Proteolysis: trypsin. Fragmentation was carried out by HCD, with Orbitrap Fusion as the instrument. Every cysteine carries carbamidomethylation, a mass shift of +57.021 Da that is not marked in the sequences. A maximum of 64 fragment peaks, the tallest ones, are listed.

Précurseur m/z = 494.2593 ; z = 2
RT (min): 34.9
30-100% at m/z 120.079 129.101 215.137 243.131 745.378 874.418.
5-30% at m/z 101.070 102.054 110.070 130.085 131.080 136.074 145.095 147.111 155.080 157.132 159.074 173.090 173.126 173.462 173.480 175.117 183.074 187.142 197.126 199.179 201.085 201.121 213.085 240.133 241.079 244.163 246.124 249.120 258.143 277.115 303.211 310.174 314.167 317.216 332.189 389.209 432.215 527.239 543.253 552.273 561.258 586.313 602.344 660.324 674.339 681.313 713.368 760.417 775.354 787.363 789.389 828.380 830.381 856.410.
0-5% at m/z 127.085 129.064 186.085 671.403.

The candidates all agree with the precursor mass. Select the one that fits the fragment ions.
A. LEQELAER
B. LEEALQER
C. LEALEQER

Selected: C, LEALEQER. For the b and y ions, the match counts are 4 for A, 5 for B and 8 for C.

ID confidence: 99%
Peak identities: 175.117: y1 +R, 432.215: y3 +QE, 561.258: y4 +E, 674.339: y5 +L, 745.378: y6 +A, 874.418: y7 +E, 243.131: b2 +LE, 314.167: b3 +A, 856.410: y7-H2O, 215.137: a2, 101.070: Q immonium, 102.054: E immonium